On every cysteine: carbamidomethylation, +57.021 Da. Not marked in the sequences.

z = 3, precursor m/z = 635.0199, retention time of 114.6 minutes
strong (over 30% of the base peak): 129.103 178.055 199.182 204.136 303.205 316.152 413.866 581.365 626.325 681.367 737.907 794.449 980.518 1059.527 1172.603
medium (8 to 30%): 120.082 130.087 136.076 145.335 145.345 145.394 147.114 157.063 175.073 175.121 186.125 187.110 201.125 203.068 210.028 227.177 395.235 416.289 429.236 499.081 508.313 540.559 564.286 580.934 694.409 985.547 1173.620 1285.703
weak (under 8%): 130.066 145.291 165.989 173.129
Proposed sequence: SDLLLSGRDW(ox)NTLIVGK - 65% / none of these - 35%
Precursor neutral mass: 1902.038 Da
Annotation: 316.152 (b3), 303.205 (y3), 204.136 (y2), 737.907 (y13 2+), 681.367 (y12 2+), 794.449 (y14 2+), 199.182 (internal-LL-CO), 129.103 (y1-H2O), 147.114 (y1), 203.068 (b2), 130.087 (y1-NH3), 416.289 (y4), 429.236 (b4), 227.177 (internal-LL), 186.125 (y2-H2O), 201.125 (internal-LS), 175.073 (a2), 187.110 (y2-NH3), 173.129 (internal-LS-CO)

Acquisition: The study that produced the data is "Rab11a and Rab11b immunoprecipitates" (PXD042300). The sample was prepared from Homo sapiens. The sample: strain: HEK293T; material: cell lysate immunoprecipitate; genotype: transient overexpression of 3xFLAG-RAB11A; treatment: pull-down bait: FLAG-RAB11A; extract: anti-FLAG M2 immunoprecipitate, SDS-PAGE in-gel trypsin digest. Digestion protease: trypsin. The fragmentation method was HCD, and the measurements were made on Q Exactive HF.